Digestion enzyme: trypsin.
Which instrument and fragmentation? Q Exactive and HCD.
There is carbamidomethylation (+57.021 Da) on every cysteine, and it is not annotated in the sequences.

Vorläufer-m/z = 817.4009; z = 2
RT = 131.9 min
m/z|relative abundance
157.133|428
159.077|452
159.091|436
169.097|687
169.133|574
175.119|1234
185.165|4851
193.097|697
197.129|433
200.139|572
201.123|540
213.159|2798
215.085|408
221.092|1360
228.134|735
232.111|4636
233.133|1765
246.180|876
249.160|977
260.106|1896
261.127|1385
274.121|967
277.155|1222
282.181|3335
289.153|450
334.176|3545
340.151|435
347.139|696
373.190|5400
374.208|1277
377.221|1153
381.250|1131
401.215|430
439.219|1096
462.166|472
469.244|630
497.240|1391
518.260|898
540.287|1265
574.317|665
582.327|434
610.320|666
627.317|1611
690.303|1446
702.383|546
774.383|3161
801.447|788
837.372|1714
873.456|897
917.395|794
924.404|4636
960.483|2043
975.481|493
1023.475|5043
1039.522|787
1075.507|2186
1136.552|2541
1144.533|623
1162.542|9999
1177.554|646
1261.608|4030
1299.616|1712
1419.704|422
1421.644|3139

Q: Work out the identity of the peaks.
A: y10 1162.54 | b3 373.19 | a2 185.17 | int CV-CO 232.11 | y11 1261.61 | int SVF 334.18 | y6 774.38 | y12 1421.64 | b2 213.16 | y9 1075.51 | y8 960.48 | int CV 260.11 | y5 627.32 | int VFSY 497.24 | y4 540.29 | y3 377.22 | int LC 274.12 | y7 873.46 | y2 246.18 | int CVS 347.14 | y10-H2O 1144.53 | int CVSD 462.17

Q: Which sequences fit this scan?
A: VLCVSDSVFSYMVK
ID confidence: 99%
Another precursor seems to contribute: M[Oxidation]LINVESTKDFEQVVQAVQEK (3+), giving b2 261.13 | b3 374.21 | y5 574.32 | y7 801.45 | y12 1419.70